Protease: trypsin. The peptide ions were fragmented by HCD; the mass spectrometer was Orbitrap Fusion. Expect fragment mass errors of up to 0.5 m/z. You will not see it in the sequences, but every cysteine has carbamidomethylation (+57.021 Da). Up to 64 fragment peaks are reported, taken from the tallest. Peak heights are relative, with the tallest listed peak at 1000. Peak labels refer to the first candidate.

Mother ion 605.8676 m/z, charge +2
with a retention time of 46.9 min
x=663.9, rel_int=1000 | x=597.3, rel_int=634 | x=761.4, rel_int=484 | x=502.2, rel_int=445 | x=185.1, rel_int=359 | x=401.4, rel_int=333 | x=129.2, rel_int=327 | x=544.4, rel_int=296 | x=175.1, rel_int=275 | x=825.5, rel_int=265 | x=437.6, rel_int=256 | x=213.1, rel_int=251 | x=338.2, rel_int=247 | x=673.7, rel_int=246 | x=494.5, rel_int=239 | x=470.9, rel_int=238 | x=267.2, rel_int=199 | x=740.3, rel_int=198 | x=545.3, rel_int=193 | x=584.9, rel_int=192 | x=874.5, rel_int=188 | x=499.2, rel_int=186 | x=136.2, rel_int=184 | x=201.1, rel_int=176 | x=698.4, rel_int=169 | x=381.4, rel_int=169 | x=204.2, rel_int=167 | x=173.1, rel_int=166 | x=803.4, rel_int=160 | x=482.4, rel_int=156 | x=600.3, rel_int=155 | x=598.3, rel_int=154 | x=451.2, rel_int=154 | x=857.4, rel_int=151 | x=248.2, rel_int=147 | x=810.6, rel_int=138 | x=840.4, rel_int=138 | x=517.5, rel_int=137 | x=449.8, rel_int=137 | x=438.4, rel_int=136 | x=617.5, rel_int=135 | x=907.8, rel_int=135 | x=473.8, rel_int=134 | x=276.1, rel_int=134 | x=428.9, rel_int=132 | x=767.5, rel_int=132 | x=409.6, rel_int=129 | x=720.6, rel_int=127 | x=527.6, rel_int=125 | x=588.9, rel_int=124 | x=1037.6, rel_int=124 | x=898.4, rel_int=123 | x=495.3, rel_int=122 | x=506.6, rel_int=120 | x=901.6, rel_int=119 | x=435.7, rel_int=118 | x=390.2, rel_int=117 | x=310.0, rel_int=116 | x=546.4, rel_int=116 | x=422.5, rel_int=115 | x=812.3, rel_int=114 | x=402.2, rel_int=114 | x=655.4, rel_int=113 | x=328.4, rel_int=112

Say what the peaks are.
y1 +R at 175.1 | y3 +LI at 401.4 | y7 at 825.5 | b4 at 499.2 | b7 +VPD at 810.6 | y9-NH3 at 1037.6 | a1 at 129.2 | p-H2O^2+ at 597.3

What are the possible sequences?
RTQIVPDLIR
Confidence in the match: 0.95

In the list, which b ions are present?
b4 and b7.

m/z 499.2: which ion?
What appears at m/z 499.2 is b4, namely the first 4 residues (RTQI), charge 1+.

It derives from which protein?
MxaR protein, predicted ATPase (mxaR, A0A2N9AKL9), residues 325 to 334.